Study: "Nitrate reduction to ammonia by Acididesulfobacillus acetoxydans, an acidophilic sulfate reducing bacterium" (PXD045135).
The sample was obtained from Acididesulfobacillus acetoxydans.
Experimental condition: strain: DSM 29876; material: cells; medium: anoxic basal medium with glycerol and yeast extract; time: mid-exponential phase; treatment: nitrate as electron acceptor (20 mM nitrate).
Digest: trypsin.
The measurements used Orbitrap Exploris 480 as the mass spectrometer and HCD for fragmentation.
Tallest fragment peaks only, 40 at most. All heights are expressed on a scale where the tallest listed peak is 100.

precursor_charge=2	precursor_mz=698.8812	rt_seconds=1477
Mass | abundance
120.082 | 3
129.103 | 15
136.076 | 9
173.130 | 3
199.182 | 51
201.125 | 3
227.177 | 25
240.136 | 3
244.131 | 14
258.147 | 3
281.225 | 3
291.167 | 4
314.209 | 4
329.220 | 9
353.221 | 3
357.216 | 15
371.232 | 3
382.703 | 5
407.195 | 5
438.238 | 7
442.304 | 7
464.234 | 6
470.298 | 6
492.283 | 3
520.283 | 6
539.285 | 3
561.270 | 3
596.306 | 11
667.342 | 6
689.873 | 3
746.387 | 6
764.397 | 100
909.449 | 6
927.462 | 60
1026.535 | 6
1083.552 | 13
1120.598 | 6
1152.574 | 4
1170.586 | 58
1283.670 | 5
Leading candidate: ILSGVYPAGTFSGK
Conf.: high, 99%
Mods: none | Calculated mass: 1395.7398 Da | Share of listed intensity explained: 95% | Cleavages seen: 11 of 13
Ion assignments: 291.167 [y3 +SGK], 438.238 [y4 +F], 539.285 [y5 +T], 596.306 [y6 +G], 667.342 [y7 +A], 764.397 [y8 +P], 382.703 [y8++], 927.462 [y9 +Y], 464.234 [y9++], 1026.535 [y10 +V], 1083.552 [y11 +G], 1170.586 [y12 +S], 1283.670 [y13 +L], 227.177 [b2 +IL], 314.209 [b3 +S], 371.232 [b4 +G], 470.298 [b5 +V], 129.103 [y1-H2O], 746.387 [y8-H2O], 909.449 [y9-H2O], 1152.574 [y12-H2O], 353.221 [b4-H2O], 199.182 [a2], 442.304 [a5], 689.873 [prec-H2O++], 173.130 [int(LS-CO)], 201.125 [int(LS)], 240.136 [int(LSG-H2O)], 244.131 [int(SGV)], 258.147 [int(LSG)], 357.216 [int(LSGV)], 407.195 [int(SGVY)], 561.270 [int(PAGTFS)], 120.082 [immonium F], 136.076 [immonium Y]